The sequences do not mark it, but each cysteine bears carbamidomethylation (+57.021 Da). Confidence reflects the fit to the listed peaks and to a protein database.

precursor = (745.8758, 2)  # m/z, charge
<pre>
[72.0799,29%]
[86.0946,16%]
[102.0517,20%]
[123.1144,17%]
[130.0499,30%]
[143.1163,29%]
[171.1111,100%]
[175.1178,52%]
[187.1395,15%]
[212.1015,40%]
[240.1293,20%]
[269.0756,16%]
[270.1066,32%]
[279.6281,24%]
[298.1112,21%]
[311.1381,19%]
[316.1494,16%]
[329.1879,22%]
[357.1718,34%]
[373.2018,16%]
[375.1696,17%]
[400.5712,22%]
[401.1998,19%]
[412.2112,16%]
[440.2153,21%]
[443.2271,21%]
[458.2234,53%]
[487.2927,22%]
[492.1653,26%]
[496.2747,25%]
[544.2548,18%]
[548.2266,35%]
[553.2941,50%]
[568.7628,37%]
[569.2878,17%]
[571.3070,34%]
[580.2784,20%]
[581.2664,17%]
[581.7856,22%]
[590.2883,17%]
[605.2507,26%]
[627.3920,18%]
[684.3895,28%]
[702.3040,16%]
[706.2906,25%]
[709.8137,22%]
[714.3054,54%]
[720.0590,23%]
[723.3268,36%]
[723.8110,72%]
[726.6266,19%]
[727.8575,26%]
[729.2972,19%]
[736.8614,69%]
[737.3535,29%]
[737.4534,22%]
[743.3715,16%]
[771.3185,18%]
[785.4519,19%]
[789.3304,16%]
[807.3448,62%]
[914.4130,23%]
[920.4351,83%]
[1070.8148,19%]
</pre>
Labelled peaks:
Imm-L/I	86.0946
a2	143.1163
b2	171.1111
y1	175.1178
b4	357.1718
internal IEGT	401.1998
b5-H2O	440.2153
b5	458.2234
y4	548.2266
b6-H2O	553.2941
b6	571.3070
y5	605.2507
b7	684.3895
y6	706.2906
parent-H2O(2+)	736.8614
parent-NH3(2+)	737.3535
b8	785.4519
y7-H2O	789.3304
y7	807.3448
y8	920.4351
Proposed peptide: GIEGTLLTTGDEER [99%]
Mods: none | Formula: C61H103N17O26 | Theoretical neutral mass: 1489.7260 Da | Error: +7.4 ppm | Share of listed intensity explained: 44% | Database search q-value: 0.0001 | Source protein: Uncharacterized protein (HFX_1484, I3R4N2) | Residues: 82-95 | Protein's organism: Haloferax mediterranei | Precursor neutral mass: 1489.737 Da | Stretches of unproven order: G1-I2, E3-G4, D11-E13

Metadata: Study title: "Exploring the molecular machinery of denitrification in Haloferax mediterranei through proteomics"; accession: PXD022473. The sample was sourced from Haloferax mediterranei ATCC 33500. Conditions of this sample: strain: R-4 (ATCC 33500); material: membrane fraction (detergent micelles); genotype: wild type; treatment: anaerobic with 50 mM nitrate (denitrifying); time: 6 days anaerobic incubation; medium: 20% salt water with 0.5% yeast extract; extract: Triton X-100 solubilised membrane proteins; method: reversed-phase peptide LC, positive ESI QTOF, Auto MS/MS. Proteolytic enzyme: trypsin. Frag. method: CID.